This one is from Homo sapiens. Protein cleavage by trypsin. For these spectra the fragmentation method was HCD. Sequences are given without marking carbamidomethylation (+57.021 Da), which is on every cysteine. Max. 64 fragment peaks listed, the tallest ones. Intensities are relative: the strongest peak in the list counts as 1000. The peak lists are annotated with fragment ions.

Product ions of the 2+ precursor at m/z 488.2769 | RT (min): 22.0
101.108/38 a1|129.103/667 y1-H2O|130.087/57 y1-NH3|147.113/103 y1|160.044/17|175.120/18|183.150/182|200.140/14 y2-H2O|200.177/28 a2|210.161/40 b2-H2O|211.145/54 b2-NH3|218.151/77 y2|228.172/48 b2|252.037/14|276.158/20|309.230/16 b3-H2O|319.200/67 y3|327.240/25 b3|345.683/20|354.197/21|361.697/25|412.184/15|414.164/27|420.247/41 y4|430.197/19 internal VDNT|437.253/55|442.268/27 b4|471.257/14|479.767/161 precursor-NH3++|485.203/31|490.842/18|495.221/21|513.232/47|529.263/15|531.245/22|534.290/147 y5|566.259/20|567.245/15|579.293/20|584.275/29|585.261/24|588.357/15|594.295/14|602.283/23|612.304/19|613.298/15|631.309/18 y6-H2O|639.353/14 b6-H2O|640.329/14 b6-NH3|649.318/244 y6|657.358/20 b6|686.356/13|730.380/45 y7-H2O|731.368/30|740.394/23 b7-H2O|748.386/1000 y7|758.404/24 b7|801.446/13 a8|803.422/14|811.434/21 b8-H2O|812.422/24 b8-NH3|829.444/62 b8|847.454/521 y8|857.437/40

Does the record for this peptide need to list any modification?
None.

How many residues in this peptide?
Residue count: 9.

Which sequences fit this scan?
KVVDNTTAK (99%)

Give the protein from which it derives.
Ras-related protein Rab-1B (RAB1B, Q9H0U4), residues 129 to 137 (other genes whose proteins hold it: 1).

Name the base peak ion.
Assignment for m/z 748.386: y7, i.e. the last 7 residues (VDNTTAK), charge 1+.

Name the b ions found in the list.
b2, b3, b4, b6, b7 and b8.

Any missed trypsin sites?
1; cleavage was missed after K1.